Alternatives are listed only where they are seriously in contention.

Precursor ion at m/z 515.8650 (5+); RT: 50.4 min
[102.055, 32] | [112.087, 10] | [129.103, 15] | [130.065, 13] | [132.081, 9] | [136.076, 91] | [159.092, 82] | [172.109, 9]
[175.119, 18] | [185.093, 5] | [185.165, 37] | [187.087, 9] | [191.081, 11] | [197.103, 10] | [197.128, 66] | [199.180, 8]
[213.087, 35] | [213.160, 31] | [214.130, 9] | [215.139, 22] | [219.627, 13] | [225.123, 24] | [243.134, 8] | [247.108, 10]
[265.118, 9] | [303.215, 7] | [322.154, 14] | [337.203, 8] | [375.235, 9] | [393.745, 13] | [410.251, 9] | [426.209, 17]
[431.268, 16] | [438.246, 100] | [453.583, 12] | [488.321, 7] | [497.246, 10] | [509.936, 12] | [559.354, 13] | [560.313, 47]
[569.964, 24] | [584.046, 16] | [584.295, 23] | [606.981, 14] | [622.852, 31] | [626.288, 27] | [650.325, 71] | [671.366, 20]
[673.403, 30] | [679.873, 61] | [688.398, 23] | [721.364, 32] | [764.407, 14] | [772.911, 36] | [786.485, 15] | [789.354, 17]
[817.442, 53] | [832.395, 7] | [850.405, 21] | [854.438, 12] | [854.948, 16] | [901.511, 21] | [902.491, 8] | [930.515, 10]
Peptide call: ELGRPDAEYWNSQKDLLEQKR
How sure: 99%
Mods: none
Precursor error: +2.3 ppm
Cleavages seen: 12 of 20
Precursor neutral mass: 2574.289 Da
Peak labels: [(102.06, "a1"), (112.09, "imm. R-NH3"), (136.08, "imm. Y"), (159.09, "imm. W"), (175.12, "y1"), (185.09, "int PD-CO"), (213.09, "int PD"), (214.13, "int GR"), (215.14, "a2"), (219.63, "b4-H2O^2"), (225.12, "b2-H2O"), (243.13, "b2"), (303.22, "y2"), (337.20, "y5^2"), (393.75, "y6^2"), (426.21, "int GRPD"), (431.27, "y3"), (438.25, "b4-H2O"), (453.58, "y11^3"), (560.31, "y4"), (569.96, "y13^3"), (622.85, "y10^2"), (650.33, "b6-H2O"), (671.37, "y11-NH3^2"), (673.40, "y5"), (679.87, "y11^2"), (721.36, "b7-H2O"), (764.41, "y12-NH3^2"), (772.91, "y12^2"), (786.49, "y6"), (850.41, "b8-H2O"), (854.44, "y13^2"), (901.51, "y7")]

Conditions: In terms of species, the sample is from Homo sapiens. Conditions of this sample: extract: whole proteome; method: triplex SILAC (light/medium/heavy), basic reversed-phase fractionation, Q Exactive; silac mix: light DMSO, medium lenalidomide 1 uM, heavy lenalidomide 10 uM; fraction: 04. Fragmentation was done with HCD.